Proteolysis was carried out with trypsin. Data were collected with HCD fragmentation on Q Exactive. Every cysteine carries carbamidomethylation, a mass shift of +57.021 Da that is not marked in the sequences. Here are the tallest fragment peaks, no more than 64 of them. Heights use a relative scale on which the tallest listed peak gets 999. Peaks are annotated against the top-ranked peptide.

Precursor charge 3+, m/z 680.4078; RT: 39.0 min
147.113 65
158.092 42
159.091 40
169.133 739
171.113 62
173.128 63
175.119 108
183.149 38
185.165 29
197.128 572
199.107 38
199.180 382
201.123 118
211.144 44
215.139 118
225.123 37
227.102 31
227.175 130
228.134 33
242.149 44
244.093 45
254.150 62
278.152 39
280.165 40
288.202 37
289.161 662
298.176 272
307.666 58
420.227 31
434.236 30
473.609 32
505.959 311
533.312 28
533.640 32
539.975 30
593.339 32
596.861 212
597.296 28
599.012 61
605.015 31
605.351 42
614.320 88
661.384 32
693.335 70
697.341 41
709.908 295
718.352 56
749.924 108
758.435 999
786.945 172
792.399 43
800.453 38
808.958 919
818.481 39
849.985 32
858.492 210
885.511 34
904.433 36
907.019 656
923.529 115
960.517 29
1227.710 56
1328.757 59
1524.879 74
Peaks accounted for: 175.119 y1 +R; 289.161 y3 +GG; 614.320 y6 +PLD; 307.666 y6(2+); 923.529 y9 +PLV; 596.861 y11(2+) +LR; 661.384 y12(2+) +E; 709.908 y13(2+) +P; 758.435 y14(2+) +P; 808.958 y15(2+) +T; 858.492 y16(2+) +V; 907.019 y17(2+) +P; 605.015 y17(3+); 227.175 b2 +II; 158.092 y1-NH3; 597.296 y6-NH3; 749.924 y14-NH3(2+); 849.985 y16-NH3(2+); 199.180 a2; 169.133 PV-CO internal; 171.113 TP-CO internal; 173.128 VT-CO internal; 183.149 IP-CO internal; 197.128 PV internal; 199.107 TP internal; 201.123 VT internal; 211.144 IP internal; 227.102 PE internal; 280.165 PVT-H2O internal; 298.176 PVT internal; 593.339 PPELR internal; 605.351 y17(3+) iso1
Leading candidate: IIPVTPPELRPLVPLDGGR (secure, 99%)
Chemical formula: C94H159N25O25
Monoisotopic mass: 2038.1939 Da
Intensity explained: 80%
Bonds covered: 11 of 18
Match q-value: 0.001
Precursor neutral mass: 2038.202 Da
Order not fixed by the main ion series: L9-R10, P11-V13, P14-D16